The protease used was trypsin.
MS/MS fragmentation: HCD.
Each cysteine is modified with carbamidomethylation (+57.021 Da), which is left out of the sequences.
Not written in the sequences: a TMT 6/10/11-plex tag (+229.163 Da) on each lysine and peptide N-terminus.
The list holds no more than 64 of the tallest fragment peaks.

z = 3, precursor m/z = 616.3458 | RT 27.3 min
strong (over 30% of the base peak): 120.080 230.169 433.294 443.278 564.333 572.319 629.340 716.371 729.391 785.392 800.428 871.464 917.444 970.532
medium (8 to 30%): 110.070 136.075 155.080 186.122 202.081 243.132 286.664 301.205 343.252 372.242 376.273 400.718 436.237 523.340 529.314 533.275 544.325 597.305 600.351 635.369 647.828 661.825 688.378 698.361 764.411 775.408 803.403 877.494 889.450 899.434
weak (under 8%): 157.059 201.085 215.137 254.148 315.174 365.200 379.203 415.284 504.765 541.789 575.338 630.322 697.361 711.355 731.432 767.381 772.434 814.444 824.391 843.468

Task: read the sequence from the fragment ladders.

The precursor appears at m/z 616.3458 with charge 3+; its neutral mass is 1846.016 Da.

y ladder as read from the C-terminus, with water plus a proton (19.018) as the base:
y1 376.273: +357.255 = K(+229.16)
y2 433.294: +57.021 = G
y3 564.333: +131.039 = M
y4 635.369: +71.036 = A
y5 764.411: +129.042 = E
y6 877.494: +113.083 = L/I
The last y ion falls 969.53 short of MH+, which corresponds to a gap, not read here

The b-ion series, read from the N-terminus, with a start of 1.007 (one proton):
b1 343.252: +342.245 = L/I with the terminal +229.16
b? 529.314: +186.062 = a gap that fits W, or A + D, or E + G (order open)
b? 600.351: +71.037 = A
b? 729.391: +129.040 = E
b? 800.428: +71.037 = A
b? 871.464: +71.036 = A
b? 970.532: +99.068 = V

What the steps support is L[gap 186.062]AEAAVLEAMGK; they leave the rest open. Any L could be I.

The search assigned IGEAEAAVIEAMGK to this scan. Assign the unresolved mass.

- GE: calculated 186.064, observed 186.062
Its calculated mass is 1846.028 Da, and the precursor gives 1846.016.

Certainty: very high, 99%
Assigned peaks:
- cleaved tag, 230.17
- b(1), 343.25
- y(1), 376.27
- y(2)-H2O, 415.28
- y(2), 433.29
- b(3), 529.31
- y(3), 564.33
- b(4), 600.35
- y(4), 635.37
- b(5), 729.39
- y(5), 764.41
- a(6), 772.43
- b(6), 800.43
- a(7), 843.47
- b(7), 871.46
- y(6), 877.49
- b(8), 970.53